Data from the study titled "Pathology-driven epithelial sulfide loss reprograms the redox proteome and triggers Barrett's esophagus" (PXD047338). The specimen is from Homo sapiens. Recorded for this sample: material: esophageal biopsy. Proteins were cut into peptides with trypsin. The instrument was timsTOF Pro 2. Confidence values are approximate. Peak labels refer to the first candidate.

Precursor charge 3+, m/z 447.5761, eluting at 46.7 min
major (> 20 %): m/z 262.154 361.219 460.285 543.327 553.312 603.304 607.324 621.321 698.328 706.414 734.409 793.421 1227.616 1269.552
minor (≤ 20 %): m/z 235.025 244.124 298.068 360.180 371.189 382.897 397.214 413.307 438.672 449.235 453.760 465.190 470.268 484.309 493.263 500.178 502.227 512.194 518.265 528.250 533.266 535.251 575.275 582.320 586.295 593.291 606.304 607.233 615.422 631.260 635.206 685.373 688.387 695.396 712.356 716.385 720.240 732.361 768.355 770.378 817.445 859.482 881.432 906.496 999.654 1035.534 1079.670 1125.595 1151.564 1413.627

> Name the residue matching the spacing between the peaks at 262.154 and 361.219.
Here the gap is 99.065, a match for valine (V) with its residue mass of 99.068.

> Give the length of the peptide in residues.
11 amino acid residues.

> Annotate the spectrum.
460.285 y4
361.219 y3
607.324 y5
793.421 y7-64
706.414 a6
734.409 b6
262.154 y2
1227.616 y10
881.432 b7
906.496 y8-64
770.378 y6
484.309 b4
817.445 b7-64
716.385 b6-18
1035.534 y9-64

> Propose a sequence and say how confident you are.
LKELSYM(ox)VVSR [99%]

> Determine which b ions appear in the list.
b4, b6 and b7.

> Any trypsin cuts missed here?
1, C-terminal to K2.

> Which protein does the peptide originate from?
CD109 antigen (CD109, Q6YHK3), residues 493 to 503.